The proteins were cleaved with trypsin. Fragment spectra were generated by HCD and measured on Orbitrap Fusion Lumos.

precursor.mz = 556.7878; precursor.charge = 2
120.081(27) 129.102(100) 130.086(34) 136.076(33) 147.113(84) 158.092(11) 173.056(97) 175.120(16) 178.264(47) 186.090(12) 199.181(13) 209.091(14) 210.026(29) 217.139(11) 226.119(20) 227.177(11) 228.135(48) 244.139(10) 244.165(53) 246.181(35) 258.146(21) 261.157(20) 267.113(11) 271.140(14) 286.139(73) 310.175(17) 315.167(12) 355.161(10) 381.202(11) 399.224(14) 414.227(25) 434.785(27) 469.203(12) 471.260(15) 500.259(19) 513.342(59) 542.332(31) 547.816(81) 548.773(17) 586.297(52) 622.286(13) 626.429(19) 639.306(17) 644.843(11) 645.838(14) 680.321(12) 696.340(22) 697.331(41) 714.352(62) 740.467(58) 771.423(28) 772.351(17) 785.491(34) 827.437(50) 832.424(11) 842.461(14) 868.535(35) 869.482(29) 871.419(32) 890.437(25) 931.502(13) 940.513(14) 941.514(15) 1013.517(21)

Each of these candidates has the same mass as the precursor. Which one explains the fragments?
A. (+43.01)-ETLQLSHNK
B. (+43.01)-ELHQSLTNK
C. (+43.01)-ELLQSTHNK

C
Per candidate, the matched b and y ions number 4 for A, 7 for B and 10 for C.

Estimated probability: 0.90
Peak assignments:
m/z 147.11: y1
m/z 261.16: y2
m/z 586.30: y5
m/z 714.35: y6
m/z 827.44: y7
m/z 414.23: y7(2+)
m/z 940.51: y8
m/z 173.06: b1
m/z 286.14: b2
m/z 399.22: b3
m/z 129.10: y1-H2O
m/z 130.09: y1-NH3
m/z 696.34: y6-H2O
m/z 697.33: y6-NH3
m/z 258.15: a2
m/z 941.51: y8 13C